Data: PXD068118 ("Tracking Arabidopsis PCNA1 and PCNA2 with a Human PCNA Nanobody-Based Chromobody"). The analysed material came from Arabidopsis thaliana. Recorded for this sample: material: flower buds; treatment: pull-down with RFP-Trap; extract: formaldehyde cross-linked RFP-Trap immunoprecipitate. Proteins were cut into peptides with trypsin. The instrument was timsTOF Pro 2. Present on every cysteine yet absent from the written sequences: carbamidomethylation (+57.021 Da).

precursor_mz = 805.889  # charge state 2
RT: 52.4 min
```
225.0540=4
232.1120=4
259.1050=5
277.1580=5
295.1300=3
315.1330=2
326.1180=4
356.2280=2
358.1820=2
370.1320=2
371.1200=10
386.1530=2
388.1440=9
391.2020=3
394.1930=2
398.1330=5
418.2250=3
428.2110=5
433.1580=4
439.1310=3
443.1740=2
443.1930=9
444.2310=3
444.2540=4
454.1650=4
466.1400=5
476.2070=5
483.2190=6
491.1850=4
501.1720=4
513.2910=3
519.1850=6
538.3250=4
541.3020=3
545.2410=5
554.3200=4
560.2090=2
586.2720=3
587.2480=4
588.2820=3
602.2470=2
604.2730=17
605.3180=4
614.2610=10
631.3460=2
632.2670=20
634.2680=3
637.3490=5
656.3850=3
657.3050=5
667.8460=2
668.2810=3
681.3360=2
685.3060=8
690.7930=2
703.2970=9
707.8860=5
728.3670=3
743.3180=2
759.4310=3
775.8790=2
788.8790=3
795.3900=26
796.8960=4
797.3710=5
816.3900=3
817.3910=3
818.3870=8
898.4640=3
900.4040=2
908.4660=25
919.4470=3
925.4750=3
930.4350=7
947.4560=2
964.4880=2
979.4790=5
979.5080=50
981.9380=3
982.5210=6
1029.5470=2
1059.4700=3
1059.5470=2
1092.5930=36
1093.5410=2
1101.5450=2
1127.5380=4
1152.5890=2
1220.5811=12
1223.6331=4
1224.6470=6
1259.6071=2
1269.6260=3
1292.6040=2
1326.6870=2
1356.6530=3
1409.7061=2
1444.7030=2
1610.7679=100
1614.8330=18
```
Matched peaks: 681.34 = y5, 795.39 = y6 +N, 908.47 = y7 +I, 979.51 = y8 +A, 1092.59 = y9 +L, 1223.63 = y10 +M, 388.14 = b4, 519.19 = b5 +M, 632.27 = b6 +L, 703.30 = b7 +A, 816.39 = b8 +I, 930.44 = b9 +N, 1059.47 = b10 +E, 667.85 = y11-NH3²⁺, 370.13 = b4-H2O, 371.12 = b4-NH3, 501.17 = b5-H2O, 614.26 = b6-H2O, 685.31 = b7-H2O, 604.27 = a6, 796.90 = parent-H2O²⁺, 797.37 = parent-NH3²⁺, 1610.77 = parent, 428.21 = int(AINE), 817.39 = b8 isotope, 1224.65 = y10 isotope
Leading candidate: SN(+0.98)GQMLAINEIYEK (fair, 65%) or SNGQ(+0.98)MLAINEIYEK (speculative, 35%)
These differ only in where the modification sits.
Precursor neutral mass: 1609.763 Da